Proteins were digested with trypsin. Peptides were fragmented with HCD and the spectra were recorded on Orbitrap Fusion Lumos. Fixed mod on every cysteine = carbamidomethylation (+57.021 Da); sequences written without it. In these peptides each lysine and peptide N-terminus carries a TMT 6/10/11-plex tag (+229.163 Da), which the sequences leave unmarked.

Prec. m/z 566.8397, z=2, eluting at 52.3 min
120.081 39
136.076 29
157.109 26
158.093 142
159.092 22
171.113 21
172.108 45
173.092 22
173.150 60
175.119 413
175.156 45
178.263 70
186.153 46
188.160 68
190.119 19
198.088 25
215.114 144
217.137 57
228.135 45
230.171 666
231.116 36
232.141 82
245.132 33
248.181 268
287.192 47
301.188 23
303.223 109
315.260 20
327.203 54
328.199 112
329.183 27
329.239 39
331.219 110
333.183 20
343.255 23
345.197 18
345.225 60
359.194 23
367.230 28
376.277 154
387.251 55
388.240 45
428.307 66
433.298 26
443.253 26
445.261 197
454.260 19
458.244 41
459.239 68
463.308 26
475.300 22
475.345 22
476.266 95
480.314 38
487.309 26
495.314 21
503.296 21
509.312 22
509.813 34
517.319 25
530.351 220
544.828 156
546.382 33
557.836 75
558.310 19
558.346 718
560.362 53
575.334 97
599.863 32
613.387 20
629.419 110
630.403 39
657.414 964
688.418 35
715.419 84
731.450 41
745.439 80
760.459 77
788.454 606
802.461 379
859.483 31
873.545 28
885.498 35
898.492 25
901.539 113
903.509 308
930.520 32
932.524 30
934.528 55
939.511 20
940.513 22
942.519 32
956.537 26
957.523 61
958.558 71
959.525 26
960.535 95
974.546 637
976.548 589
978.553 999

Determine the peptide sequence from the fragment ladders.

Since the precursor at m/z 566.8397 has charge 2+, its neutral mass is 1131.665 Da.

y ions read from the C-terminal end; the starting point is water plus a proton (19.018):
y1 175.119: +156.101 = R
y2 232.141: +57.022 = G
y3 345.225: +113.084 = L/I
y4 476.266: +131.041 = M
y5 575.334: +99.068 = V
y6 688.418: +113.084 = L/I
y7 745.439: +57.021 = G
y8 802.461: +57.022 = G
Delta mass, final y ion to intact peptide (MH+): 330.21 = T with the terminal +229.16

b ladder, starting at 1.007 for a proton, read from the N-terminus:
b1 331.219: +330.212 = T with the terminal +229.16
b2 388.240: +57.021 = G
b3 445.261: +57.021 = G
b4 558.346: +113.085 = L/I
b5 657.414: +99.068 = V
b6 788.454: +131.040 = M
b7 901.539: +113.085 = L/I
b8 958.558: +57.019 = G
From the end of the b ladder to the whole peptide (MH+, less water): 156.10 = R

Matched to TGGIVMLGR, 1131.664 Da calc. The steps do not tell L from I, so the letters chosen there are not shown by the ladders.

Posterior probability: 0.99
Interpreted peaks: 157.109 is y1-H2O | 158.093 is y1-NH3 | 171.113 is internal-GI | 175.119 is y1 | 215.114 is y2-NH3 | 217.137 is internal-ML-CO | 228.135 is internal-GGI | 230.171 is intact tag | 231.116 is internal-VM | 232.141 is y2 | 245.132 is internal-ML | 303.223 is a1 | 327.203 is internal-GGIV | 328.199 is y3-NH3 | 331.219 is b1 | 345.225 is y3 | 388.240 is b2 | 445.261 is b3 | 459.239 is y4-NH3 | 476.266 is y4 | 530.351 is a4 | 557.836 is precursor-H2O++ | 558.310 is y5-NH3 | 558.346 is b4 | 575.334 is y5 | 629.419 is a5 | 657.414 is b5 | 688.418 is y6 | 745.439 is y7 | 760.459 is a6 | 788.454 is b6 | 802.461 is y8 | 873.545 is a7 | 901.539 is b7 | 958.558 is b8